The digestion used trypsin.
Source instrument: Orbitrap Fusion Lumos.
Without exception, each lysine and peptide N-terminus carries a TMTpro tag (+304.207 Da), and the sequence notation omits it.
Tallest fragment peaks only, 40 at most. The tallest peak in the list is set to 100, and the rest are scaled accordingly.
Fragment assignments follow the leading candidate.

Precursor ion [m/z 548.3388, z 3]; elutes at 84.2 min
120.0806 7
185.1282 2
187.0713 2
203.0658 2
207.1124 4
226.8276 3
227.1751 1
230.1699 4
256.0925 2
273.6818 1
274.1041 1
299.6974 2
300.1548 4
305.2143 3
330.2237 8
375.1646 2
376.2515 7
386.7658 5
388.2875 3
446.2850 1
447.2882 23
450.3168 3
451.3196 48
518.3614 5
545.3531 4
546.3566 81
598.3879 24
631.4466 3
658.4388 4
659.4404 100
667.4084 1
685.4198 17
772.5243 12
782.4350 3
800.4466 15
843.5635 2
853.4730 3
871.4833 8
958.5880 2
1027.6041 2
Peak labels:
120.08 → F immonium
185.13 → internal-LA
187.07 → internal-AD
203.07 → internal-DS
227.18 → internal-LL
256.09 → internal-ADS-H2O
274.10 → internal-ADS
299.70 → y2++
300.15 → internal-LAD
305.21 → intact tag
376.25 → b1
447.29 → b2
451.32 → y1
518.36 → a3
546.36 → b3
598.39 → y2
631.45 → a4
659.44 → b4
667.41 → y3-H2O
685.42 → y3
772.52 → b5
782.44 → y4-H2O
800.45 → y4
843.56 → b6
853.47 → y5-H2O
871.48 → y5
958.59 → b7
1027.60 → b8-H2O
Candidates:
- AAVLLADSFK	0.99
Mods: only the fixed ones; Calculated mass: 1641.9951 Da; Precursor mass error: -0.3 ppm; Share of listed intensity explained: 90%; Cleavages seen: 9 of 9; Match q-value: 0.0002; Residues whose order the peaks leave open: none